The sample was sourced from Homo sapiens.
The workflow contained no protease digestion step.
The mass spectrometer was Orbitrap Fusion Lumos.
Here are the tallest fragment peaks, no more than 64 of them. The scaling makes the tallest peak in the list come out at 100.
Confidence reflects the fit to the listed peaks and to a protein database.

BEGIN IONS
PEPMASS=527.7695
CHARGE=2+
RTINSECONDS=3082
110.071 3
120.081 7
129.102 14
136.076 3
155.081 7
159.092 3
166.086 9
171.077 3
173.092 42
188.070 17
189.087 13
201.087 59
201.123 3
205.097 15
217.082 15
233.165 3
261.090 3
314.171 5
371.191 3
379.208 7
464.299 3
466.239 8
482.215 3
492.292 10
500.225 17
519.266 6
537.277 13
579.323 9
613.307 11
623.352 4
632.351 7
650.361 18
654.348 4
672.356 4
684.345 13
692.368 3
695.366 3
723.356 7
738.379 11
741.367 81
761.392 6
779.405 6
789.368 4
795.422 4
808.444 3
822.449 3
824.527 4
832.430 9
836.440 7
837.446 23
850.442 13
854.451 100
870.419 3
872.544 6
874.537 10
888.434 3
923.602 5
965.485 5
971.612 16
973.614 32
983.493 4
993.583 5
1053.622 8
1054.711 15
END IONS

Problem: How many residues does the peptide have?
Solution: The peptide has 10 residues.

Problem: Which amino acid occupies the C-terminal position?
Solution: W (tryptophan).

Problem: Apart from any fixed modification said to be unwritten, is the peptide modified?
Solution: No.

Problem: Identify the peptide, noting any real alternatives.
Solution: AELGALHSAW
Estimated confidence: firm

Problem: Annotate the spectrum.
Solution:
854.451 y8
741.367 y7
201.087 b2
173.092 a2
500.225 y4
205.097 y1
850.442 b9
684.345 y6
613.307 y5
832.430 b9-H2O
836.440 y8-H2O
723.356 y7-H2O
379.208 int GALH
761.392 b8-H2O
779.405 b8
314.171 b3
965.485 y9-H2O
983.493 y9
692.368 b7
822.449 a9
159.092 W immonium
110.071 H immonium
371.191 b4
482.215 y4-H2O

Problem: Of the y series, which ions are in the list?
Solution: y1, y4, y5, y6, y7, y8 and y9.

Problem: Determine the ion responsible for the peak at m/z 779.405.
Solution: m/z 779.405 corresponds to b8, i.e. the first 8 residues (AELGALHS), charge 1+.

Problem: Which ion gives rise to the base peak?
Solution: m/z 854.451 is identified as y8, representing the last 8 residues (LGALHSAW), charge 1+.